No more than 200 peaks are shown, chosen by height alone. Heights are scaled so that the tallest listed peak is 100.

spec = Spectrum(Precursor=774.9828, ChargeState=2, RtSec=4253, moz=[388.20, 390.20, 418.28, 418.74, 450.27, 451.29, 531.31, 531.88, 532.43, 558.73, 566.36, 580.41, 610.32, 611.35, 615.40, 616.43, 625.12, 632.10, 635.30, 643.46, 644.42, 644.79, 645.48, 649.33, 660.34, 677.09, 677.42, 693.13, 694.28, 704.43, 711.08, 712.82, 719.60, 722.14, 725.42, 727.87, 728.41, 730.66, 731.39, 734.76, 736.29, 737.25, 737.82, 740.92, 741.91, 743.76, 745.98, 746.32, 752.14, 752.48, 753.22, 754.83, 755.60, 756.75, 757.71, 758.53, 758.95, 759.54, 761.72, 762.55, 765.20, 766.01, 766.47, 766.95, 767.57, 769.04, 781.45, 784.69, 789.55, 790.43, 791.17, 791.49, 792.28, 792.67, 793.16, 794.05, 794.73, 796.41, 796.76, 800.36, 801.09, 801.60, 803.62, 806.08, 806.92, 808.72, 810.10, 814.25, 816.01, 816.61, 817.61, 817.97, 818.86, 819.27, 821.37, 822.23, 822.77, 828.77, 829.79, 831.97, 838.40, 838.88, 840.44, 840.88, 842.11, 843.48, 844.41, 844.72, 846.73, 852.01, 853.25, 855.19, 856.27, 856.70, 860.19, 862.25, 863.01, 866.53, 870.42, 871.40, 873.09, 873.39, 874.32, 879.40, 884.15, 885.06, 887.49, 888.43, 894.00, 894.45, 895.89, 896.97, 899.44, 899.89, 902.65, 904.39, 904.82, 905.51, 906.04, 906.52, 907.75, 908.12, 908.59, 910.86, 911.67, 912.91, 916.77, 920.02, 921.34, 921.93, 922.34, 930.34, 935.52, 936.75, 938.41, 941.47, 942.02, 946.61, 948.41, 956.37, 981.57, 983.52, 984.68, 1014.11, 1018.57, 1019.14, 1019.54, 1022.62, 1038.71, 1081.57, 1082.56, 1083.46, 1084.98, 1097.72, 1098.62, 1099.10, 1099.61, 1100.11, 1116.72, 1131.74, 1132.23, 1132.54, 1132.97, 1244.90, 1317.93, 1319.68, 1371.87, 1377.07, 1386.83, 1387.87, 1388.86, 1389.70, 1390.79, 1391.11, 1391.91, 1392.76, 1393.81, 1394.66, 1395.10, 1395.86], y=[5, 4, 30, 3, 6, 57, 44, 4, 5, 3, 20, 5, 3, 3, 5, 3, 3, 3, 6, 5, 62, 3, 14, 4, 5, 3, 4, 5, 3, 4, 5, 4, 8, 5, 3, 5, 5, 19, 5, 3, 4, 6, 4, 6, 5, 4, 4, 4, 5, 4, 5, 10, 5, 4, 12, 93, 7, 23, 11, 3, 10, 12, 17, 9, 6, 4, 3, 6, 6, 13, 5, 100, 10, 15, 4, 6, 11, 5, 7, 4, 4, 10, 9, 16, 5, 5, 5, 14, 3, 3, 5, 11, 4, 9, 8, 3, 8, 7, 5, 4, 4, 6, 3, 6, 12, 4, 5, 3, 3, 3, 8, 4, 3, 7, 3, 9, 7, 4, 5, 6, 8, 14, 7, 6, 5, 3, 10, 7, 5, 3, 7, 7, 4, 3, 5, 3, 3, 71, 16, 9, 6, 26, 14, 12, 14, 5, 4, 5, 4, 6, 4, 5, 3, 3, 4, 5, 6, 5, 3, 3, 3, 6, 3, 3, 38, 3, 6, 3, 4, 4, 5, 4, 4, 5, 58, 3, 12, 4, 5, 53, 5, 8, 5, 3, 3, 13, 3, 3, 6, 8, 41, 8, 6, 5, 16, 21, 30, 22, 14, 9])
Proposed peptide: [TMTpro]-ILLNPQDK[TMTpro]
Probability: 99%
Modifications: a TMTpro tag on the N-terminus and a TMTpro tag on K8; Molecular formula: C58[13C]14H123N13[15N]4O19; Monoisotopic mass: 1547.9532 Da; Precursor mass error: -1.4 ppm; Source protein: Polymeric immunoglobulin receptor (PIGR, F6WY82); Location: 297-304; Stretches of unproven order: P5-Q6
Peak annotations: 418.28 -> b1, 451.29 -> y1, 531.31 -> b2, 566.36 -> y2, 644.42 -> b3, 758.53 -> b4, 766.01 -> parent-H2O(2+), 791.49 -> y4, 887.49 -> y5-H2O, 905.51 -> y5, 983.52 -> b6, 984.68 -> b6 iso1, 1018.57 -> y6, 1081.57 -> b7-NH3, 1098.62 -> b7, 1131.74 -> y7

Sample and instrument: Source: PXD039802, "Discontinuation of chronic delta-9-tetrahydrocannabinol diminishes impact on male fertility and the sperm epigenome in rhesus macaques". The sample under study is from Macaca mulatta. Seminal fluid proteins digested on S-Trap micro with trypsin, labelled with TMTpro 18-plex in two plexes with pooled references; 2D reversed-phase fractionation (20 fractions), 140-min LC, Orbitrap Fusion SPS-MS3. Digestion protease: trypsin. Analysis was carried out on Orbitrap Fusion. Expect fragment mass errors of up to 0.5 m/z.